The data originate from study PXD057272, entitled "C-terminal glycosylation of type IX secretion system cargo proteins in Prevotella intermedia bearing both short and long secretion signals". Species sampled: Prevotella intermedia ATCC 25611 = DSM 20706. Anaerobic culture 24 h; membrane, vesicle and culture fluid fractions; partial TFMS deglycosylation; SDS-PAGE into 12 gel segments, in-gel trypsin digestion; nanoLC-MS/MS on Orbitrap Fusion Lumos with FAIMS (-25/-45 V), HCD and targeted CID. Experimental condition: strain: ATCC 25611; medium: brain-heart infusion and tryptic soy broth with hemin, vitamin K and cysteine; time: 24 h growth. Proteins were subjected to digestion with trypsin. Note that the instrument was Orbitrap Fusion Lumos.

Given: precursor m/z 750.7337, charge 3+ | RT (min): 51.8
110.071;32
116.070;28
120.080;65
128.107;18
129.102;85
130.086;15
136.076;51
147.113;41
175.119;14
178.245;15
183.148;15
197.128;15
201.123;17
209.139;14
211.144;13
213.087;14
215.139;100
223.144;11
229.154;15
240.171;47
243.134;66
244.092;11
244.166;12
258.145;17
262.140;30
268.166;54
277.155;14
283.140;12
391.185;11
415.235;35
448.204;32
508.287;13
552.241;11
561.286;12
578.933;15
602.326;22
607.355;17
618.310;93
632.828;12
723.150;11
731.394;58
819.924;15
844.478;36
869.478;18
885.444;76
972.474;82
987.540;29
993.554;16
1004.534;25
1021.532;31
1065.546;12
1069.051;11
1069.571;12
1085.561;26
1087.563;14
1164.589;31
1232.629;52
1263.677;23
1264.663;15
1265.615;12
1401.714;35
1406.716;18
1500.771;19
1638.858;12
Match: IETGVIHVGDE(me)VE(me)LLGLGEDK
Chance of being right: 90%
Theoretical neutral mass: 2249.1791 Da
Precursor error: +0.1 ppm
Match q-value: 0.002
Peak labels: a2 = 215.139, y6 = 618.310, y1-H2O = 129.102, b2 = 243.134, y7 = 731.394, y1 = 147.113, y8 = 844.478, y13 = 1401.714, imm H = 110.071, y4 = 448.204, b10 = 1021.532, b11 = 1164.589, y2 = 262.140, y9 = 987.540, y19++ = 1004.534, y14 = 1500.771, b13 = 1406.716, int TGV = 258.145, y1-NH3 = 130.086, y5 = 561.286, y10-NH3 = 1069.571, y20++ = 1069.051, y3 = 391.185